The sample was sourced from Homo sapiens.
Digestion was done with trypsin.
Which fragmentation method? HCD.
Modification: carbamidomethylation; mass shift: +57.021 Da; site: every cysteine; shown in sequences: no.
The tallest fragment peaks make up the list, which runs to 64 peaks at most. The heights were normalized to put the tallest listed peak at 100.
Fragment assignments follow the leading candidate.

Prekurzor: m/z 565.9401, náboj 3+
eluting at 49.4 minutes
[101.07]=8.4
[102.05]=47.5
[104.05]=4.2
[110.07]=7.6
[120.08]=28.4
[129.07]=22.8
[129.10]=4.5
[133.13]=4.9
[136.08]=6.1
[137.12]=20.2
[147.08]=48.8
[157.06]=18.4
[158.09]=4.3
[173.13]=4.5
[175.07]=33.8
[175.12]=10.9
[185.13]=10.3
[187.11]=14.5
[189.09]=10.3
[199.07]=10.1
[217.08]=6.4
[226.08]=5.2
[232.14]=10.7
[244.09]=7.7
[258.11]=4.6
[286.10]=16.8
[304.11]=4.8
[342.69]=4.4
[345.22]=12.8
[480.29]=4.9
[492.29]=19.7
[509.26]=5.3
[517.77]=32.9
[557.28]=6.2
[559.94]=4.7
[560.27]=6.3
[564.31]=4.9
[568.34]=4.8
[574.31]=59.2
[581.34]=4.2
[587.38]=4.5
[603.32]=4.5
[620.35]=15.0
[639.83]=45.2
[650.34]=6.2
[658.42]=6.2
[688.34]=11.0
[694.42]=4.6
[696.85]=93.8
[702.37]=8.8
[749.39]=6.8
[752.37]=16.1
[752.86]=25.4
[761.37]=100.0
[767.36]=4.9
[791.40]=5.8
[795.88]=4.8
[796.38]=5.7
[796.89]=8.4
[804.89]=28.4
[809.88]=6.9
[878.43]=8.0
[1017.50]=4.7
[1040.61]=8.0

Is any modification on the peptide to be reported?
None to report.

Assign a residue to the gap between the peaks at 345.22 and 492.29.
Difference 147.07, in line with phenylalanine (F) (residue mass 147.07).

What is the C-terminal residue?
Arginine, i.e. R.

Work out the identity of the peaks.
175.12 [y1 +R], 232.14 [y2 +G], 345.22 [y3 +L], 492.29 [y4 +F], 620.35 [y5 +Q], 749.39 [y6 +E], 878.43 [y7 +E], 517.77 [y8^2+ +R], 574.31 [y9^2+ +I], 639.83 [y10^2+ +M], 696.85 [y11^2+ +N], 761.37 [y12^2+ +E], 804.89 [y13^2+ +S], 175.07 [b2 +SS], 304.11 [b3 +E], 158.09 [y1-NH3], 603.32 [y5-NH3], 509.26 [y8-NH3^2+], 688.34 [y11-NH3^2+], 752.37 [y12-H2O^2+], 752.86 [y12-NH3^2+], 795.88 [y13-H2O^2+], 796.38 [y13-NH3^2+], 157.06 [b2-H2O], 286.10 [b3-H2O], 147.08 [a2], 559.94 [p-H2O^3+], 560.27 [p-NH3^3+], 189.09 [internal-SE-CO], 199.07 [internal-SE-H2O], 217.08 [internal-SE], 226.08 [internal-EN-H2O], 244.09 [internal-EN], 258.11 [internal-EQ], 101.07 [Q immonium], 102.05 [E immonium], 104.05 [M immonium], 120.08 [F immonium]

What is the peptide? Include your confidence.
#1 SSENMIREEQFLGR, firm, 99%

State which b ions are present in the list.
b2 and b3.

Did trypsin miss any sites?
1, located after R7.

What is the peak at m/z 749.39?
Peak at m/z 749.39, assigned y6: the last 6 residues (EQFLGR), charge 1+.

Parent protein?
Phospholipase D1 (PLD1, Q13393), residues 166 to 179.